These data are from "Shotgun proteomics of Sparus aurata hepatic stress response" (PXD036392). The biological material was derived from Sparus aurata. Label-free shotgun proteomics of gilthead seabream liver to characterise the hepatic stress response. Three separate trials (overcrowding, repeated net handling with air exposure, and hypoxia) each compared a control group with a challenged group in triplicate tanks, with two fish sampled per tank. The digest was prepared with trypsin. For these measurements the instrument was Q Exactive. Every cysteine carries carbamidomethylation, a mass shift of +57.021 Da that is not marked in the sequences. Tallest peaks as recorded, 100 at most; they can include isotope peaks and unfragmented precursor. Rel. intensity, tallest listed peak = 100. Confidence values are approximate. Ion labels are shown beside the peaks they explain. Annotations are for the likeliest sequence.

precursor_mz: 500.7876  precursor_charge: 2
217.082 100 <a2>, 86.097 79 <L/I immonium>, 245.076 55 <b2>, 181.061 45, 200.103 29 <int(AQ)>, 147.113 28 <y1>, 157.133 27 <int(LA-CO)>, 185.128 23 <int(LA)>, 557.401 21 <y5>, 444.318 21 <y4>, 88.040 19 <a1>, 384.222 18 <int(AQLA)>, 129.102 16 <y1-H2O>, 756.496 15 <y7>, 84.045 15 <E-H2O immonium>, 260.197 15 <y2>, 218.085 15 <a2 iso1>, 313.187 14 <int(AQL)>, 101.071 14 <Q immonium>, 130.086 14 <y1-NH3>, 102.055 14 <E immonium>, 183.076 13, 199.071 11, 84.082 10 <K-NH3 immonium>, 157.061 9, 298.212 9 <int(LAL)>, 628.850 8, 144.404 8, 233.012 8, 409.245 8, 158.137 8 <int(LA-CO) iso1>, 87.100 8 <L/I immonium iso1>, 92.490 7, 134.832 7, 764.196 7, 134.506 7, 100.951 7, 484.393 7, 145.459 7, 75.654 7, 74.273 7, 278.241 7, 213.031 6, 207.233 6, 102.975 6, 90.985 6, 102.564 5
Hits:
1) DEAQLALIK (confident)
PTMs: none; Calculated mass: 999.5601 Da; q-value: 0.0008; From protein: Carboxypeptidase A1 (CPA1, A0A671V027); Residues whose order the peaks leave open: D1-E2, A3-Q4, A6-L7